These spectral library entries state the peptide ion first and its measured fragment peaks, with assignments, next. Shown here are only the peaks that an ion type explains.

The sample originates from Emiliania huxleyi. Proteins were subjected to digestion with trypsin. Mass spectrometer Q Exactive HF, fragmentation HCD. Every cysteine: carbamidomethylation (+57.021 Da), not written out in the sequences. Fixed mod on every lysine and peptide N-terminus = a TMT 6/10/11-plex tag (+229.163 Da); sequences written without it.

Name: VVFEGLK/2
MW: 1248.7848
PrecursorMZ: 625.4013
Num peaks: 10
120.0811 14 immonium F
230.1704 100 cleaved tag
301.2439 12 a1
329.2388 18 b1
376.2760 24 y1
428.3074 8 b2
546.3818 7 y3
575.3757 3 b3
822.4932 3 y5
921.5617 3 y6
Match probability: 0.98

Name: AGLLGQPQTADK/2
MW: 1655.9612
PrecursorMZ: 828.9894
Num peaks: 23
226.1189 6 internal-QP
230.1705 100 cleaved tag
273.2126 16 a1
301.2076 20 b1
309.1560 2 internal-PQT-H2O
327.1667 2 internal-PQT
330.2339 5 a2
358.2290 42 b2
359.2498 2 y1-NH3
376.2760 72 y1
443.3183 31 a3
471.3134 43 b3
491.3028 8 y2
513.2305 3 internal-PQTAD
556.4024 6 a4
562.3400 5 y3
584.3972 23 b4
641.4187 14 b5
663.3878 7 y4
741.4822 7 a6
769.4775 16 b6
888.4994 23 y6
1073.5795 3 y8
Match probability: 0.99

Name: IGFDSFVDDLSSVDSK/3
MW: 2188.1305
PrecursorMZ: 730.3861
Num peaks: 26
120.0812 97 immonium F
159.1131 13 internal-SV-CO
185.0560 7 internal-DS-H2O
187.1080 7 internal-SV
201.1237 14 internal-LS
203.0665 5 internal-DS
215.1030 10 internal-VD
229.1187 5 internal-DL
230.1705 47 cleaved tag
330.1299 11 internal-VDD
343.2546 9 b1
376.2761 42 y1
400.2761 8 b2
463.3082 100 y2
547.3448 10 b3
560.3251 6 y3-H2O
578.3354 66 y3
662.3719 32 b4
677.4037 14 y4
749.4038 32 b5
764.4360 10 y5
851.4681 7 y6
868.4774 11 a6
878.4620 8 b6-H2O
896.4724 39 b6
1225.5952 9 b9
Match probability: 0.99

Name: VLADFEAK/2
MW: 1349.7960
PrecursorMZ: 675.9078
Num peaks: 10
120.0811 8 immonium F
230.1704 100 cleaved tag
301.2438 16 a1
329.2387 20 b1
376.2759 32 y1
442.3226 7 b2
447.3129 8 y2
513.3610 3 b3
628.3871 8 b4
723.4246 4 y4
Match probability: 0.99